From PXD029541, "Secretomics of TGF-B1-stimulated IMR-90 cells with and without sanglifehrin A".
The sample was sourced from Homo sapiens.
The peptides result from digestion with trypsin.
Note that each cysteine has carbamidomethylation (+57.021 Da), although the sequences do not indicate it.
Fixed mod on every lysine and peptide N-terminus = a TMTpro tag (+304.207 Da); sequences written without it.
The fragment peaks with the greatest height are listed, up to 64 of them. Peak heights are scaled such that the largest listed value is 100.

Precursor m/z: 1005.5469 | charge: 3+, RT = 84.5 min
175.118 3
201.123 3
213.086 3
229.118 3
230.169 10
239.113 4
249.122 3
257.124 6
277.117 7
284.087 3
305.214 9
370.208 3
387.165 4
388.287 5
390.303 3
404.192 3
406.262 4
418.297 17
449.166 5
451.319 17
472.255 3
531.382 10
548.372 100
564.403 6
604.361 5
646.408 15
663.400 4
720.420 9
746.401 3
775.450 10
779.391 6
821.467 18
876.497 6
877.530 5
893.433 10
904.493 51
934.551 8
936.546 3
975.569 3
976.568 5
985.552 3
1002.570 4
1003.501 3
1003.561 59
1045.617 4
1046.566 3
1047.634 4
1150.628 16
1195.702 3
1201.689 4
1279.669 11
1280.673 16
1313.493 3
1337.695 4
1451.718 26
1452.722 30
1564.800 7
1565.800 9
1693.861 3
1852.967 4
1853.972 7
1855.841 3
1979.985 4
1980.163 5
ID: ILDEEVFEGDIQQFLITGDPK (confidence 99%)
Modifications: only the fixed ones
Chemical formula: C125[13C]14H218N26[15N]4O43
Monoisotopic mass: 3013.6145 Da
Precursor mass error: +1.4 ppm
Explained intensity: 79%
Bonds covered: 17 of 20
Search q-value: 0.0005
Species: Homo sapiens
Neutral mass: 3013.619 Da
Order not shown by the fragments: G9-D10, Q12-F14
Fragment ions:
internal LD-CO 201.123
internal DP 213.086
internal LD 229.118
internal FE-CO 249.122
internal QQ 257.124
internal FE 277.117
whole tag 305.214
internal IQQ 370.208
a1 390.303
internal QQF 404.192
b1 418.297
internal FEGD 449.166
y1 451.319
b2 531.382
y2 548.372
b3 646.408
y3 663.400
y4 720.420
b4 775.450
y5 821.467
a5 876.497
b5 904.493
y6 934.551
a6 975.569
b6-H2O 985.552
b6 1003.561
y7 1047.634
b7 1150.628
b8 1279.669
b8 13C 1280.673
b10 1451.718
b10 13C 1452.722
b11 1564.800
b11 13C 1565.800